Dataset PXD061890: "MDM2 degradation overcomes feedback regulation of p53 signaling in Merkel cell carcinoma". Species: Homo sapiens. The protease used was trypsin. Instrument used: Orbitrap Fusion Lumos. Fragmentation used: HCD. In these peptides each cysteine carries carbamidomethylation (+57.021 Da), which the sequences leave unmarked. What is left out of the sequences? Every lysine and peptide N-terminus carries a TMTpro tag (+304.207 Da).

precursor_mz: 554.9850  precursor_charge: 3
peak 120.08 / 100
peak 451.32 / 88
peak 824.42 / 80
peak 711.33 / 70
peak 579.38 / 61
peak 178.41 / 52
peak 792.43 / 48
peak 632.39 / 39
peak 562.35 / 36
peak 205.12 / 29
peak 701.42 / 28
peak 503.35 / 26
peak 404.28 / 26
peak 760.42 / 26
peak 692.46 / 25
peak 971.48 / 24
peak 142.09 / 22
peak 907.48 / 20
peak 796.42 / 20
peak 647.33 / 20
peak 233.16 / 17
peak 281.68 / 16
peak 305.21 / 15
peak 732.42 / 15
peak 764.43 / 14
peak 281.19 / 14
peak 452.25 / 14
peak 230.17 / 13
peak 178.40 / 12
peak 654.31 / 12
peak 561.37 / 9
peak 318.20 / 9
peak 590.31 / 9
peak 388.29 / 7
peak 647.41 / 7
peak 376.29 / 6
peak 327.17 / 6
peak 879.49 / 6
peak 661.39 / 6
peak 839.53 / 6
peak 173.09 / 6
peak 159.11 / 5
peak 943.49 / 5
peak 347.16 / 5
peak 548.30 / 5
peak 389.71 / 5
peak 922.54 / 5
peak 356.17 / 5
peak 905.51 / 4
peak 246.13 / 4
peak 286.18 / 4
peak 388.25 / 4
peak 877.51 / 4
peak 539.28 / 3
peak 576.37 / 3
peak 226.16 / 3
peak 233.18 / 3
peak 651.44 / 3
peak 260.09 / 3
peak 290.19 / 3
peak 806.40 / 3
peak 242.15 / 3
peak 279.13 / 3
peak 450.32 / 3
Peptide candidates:
1. M(+15.99)SDGLFLQK: 99%
Theoretical neutral mass: 1661.9308 Da; Share of listed intensity explained: 59%; Backbone bonds with an ion: 8 of 8; Protein: Isocitrate dehydrogenase [NAD] subunit alpha, mitochondrial (IDH3A, P50213); Observed mass: 1661.933 Da; Residues the ladder does not order: none
Identified fragments:
451.32 y1
226.16 y1++
579.38 y2
290.19 y2++
692.46 y3
839.53 y4
452.25 b1
539.28 b2
654.31 b3
711.33 b4
824.42 b5
971.48 b6
561.37 y2-H2O
562.35 y2-NH3
281.68 y2-NH3++
590.31 b3-CH4SO
647.33 b4-CH4SO
760.42 b5-CH4SO
806.40 b5-H2O
907.48 b6-CH4SO
796.42 a5
943.49 a6
242.15 int. LQ
260.09 int. SDG
120.08 imm F
305.21 tag ion